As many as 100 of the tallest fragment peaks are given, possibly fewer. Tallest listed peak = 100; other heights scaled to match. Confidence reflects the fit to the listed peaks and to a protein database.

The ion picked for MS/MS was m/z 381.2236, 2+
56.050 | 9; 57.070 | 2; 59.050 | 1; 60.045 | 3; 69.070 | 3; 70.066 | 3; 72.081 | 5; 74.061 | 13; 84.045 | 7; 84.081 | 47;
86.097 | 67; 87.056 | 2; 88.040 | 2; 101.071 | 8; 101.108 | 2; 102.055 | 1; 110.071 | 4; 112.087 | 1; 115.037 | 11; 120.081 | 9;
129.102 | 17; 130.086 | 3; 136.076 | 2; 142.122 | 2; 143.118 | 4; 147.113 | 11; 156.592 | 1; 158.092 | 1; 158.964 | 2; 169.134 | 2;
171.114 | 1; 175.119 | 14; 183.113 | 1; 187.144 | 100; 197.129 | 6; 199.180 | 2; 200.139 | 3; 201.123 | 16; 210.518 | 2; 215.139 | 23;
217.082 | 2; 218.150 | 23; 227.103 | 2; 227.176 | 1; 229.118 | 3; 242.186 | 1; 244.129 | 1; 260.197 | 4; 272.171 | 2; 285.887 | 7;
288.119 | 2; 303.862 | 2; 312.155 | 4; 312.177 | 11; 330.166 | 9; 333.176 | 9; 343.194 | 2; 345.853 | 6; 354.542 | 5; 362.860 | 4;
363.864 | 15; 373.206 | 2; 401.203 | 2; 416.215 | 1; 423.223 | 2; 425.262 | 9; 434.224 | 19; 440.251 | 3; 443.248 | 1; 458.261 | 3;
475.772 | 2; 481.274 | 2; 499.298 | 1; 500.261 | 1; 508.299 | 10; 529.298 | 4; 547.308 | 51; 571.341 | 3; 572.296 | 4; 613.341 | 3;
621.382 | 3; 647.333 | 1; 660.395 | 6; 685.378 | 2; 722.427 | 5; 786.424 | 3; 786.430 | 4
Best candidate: TLITDAK (confidence 99%)
PTMs: none | Molecular formula: C33H60N8O12 | Precursor mass error: -0.6 ppm | Explained intensity: 66% | Cleavages seen: 6 of 6 | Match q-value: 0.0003 | Source protein: Small ribosomal subunit protein eS4 (rps4e, A0A060HNA0) | Residues: 146-152 | Neutral mass: 760.433 Da | Residues the ladder does not order: none
Marked peaks: 187.144 -> a2, 86.097 -> Imm-L/I, 547.308 -> y5, 84.081 -> Imm-K-NH3, 215.139 -> b2, 218.150 -> y2, 434.224 -> y4, 129.102 -> y1-H2O, 201.123 -> y2-NH3, 74.061 -> a1, 147.113 -> y1, 330.166 -> internal-ITD, 333.176 -> y3, 660.395 -> y6, 197.129 -> b2-H2O, 312.155 -> internal-ITD-H2O, 529.298 -> y5-H2O, 130.086 -> y1-NH3, 200.139 -> y2-H2O, 199.180 -> internal-LI-CO, 288.119 -> internal-TDA, 401.203 -> internal-ITDA, 88.040 -> Imm-D, 101.108 -> Imm-K, 217.082 -> internal-TD, 227.176 -> internal-LI, 416.215 -> y4-H2O, 443.248 -> internal-LITD

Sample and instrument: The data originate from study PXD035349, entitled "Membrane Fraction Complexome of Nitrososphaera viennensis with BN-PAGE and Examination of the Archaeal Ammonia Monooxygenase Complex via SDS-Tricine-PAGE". Derived from Nitrososphaera viennensis EN76. The sample: strain: EN76; material: membrane fraction; medium: freshwater medium with ammonium chloride and pyruvate; setting: continuous bioreactor culture; extract: n-dodecyl-beta-D-maltoside solubilised membrane proteins, gel bands. Digestion protease: trypsin. Mass spectrometer used: Q Exactive HF. Where isotope peaks gave a fragment's charge, it was converted to its singly charged m/z.